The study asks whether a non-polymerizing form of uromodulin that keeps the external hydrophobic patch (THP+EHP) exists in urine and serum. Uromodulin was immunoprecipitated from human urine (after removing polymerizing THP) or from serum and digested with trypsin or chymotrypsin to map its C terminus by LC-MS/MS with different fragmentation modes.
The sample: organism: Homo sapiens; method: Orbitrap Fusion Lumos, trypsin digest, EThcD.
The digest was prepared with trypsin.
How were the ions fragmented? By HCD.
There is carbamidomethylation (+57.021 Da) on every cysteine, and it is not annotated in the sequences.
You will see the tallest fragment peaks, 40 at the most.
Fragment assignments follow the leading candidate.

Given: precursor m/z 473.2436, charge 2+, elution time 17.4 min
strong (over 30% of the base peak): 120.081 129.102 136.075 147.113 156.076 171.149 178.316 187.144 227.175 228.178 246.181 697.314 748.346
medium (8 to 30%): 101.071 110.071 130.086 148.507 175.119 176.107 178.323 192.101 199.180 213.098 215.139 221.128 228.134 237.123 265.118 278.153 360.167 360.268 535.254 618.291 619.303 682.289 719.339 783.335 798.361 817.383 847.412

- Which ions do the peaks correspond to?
  H immonium: 110.071
F immonium: 120.081
y1: 156.076
y2: 213.098
b5^2+: 237.123
y3: 360.167
y8: 817.383

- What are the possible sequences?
  KSEAGLFGH (prob. 99%)

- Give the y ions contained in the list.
  y1, y2, y3 and y8.

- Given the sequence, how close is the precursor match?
  theoretical_mz=473.2431; error=+1.1 ppm.

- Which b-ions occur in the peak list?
  b5.

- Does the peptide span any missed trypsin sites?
  The missed-cleavage count is 1, with no cut after K1.